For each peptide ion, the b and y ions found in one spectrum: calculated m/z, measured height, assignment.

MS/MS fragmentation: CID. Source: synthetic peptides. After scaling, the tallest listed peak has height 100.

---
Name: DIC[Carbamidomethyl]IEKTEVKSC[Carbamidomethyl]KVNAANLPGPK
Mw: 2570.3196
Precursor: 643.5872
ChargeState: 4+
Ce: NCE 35
mzs: [1088.529,1035.554,989.461,980.552,973.987,971.033,906.985,881.484,860.418,856.462,845.929,819.438,809.079,796.395,791.940,781.743,776.728,767.441,759.371,757.721,742.406,732.347,728.400,725.370,696.404,690.705,687.675,678.359,647.691,634.843,631.276,625.982,625.367,608.816,604.993,571.310,564.288,554.827,544.768,531.265,528.296,511.324,502.233,495.234,490.780,488.567,398.240,389.149,244.166,229.118]
intensities: [4,4,17,6,4,10,12,23,10,6,6,8,4,8,8,100,12,17,4,4,21,12,83,4,19,29,2,50,2,23,12,17,29,4,13,4,6,8,2,4,46,4,2,12,2,4,12,12,2,6]
assignment: ["b9","y19++","b8","y10","b17++","y18++","y17++","y9","b7","y16++","b14++","y22+++","b22+++","b13++","y15++","y21+++","b21+++","y8","b6","b20+++","y14++","b12++","y20+++","b19+++","y7","y19+++","b18+++","y13++","y18+++","y12++","b5","b16+++","y6","b10++","y17+++","y16+++","b14+++","y11++","b9++","b13+++","y15+++","y5","b4","b8++","y10++","b12+++","y4","b3","y2","b2"]

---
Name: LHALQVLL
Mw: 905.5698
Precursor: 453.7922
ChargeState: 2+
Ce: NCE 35
mzs: [775.482,662.398,563.330,472.313,435.271,388.245,344.254,331.703,322.187,245.186,132.102]
intensities: [26,25,5,1,2,100,4,4,3,10,3]
assignment: ["b7","b6","b5","y4","b4","b7++","y3","b6++","b3","y2","y1"]

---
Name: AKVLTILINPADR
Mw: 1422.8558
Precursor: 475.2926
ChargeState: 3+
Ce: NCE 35
mzs: [966.635,852.592,798.447,739.508,685.363,626.424,612.869,572.279,563.335,532.347,513.340,506.793,483.821,458.236,456.269,426.799,412.292,399.727,370.257,361.183,343.185,313.715,290.146,286.643,229.622,200.139,175.119]
intensities: [6,18,5,54,22,32,3,81,2,1,7,11,17,100,12,38,24,32,24,13,25,3,3,31,22,8,1]
assignment: ["b9","b8","y7","b7","y6","b6","y11++","y5","y10++","b10++","b5","y9++","b9++","y4","y8++","b8++","b4","y7++","b7++","y3","y6++","b6++","y2","y5++","y4++","b2","y1"]

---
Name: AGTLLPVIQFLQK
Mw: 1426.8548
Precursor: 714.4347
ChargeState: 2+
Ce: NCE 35
mzs: [1281.757,1153.698,1085.672,972.588,893.545,875.535,776.466,765.487,663.382,652.403,543.340,535.324,486.797,456.282,438.271,343.198]
intensities: [2,2,8,100,2,2,3,2,4,2,2,4,1,21,18,3]
assignment: ["b12","b11","y9","y8","b9","y7","y6","b8","y5","b7","y9++","y4","y8++","b5","y7++","b4"]

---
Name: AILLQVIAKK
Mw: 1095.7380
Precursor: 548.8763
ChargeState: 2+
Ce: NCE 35
mzs: [950.640,912.624,822.545,799.540,751.508,686.456,638.424,558.397,539.355,513.358,475.823,459.329,456.816,411.297,400.274,346.245,343.732,298.213,275.208,185.128]
intensities: [3,57,11,55,8,50,16,18,35,13,2,17,100,7,12,13,3,23,5,15]
assignment: ["b9","y8","b8","y7","b7","y6","b6","y5","b5","y9++","b9++","y4","y8++","b4","y7++","y3","y6++","b3","y2","b2"]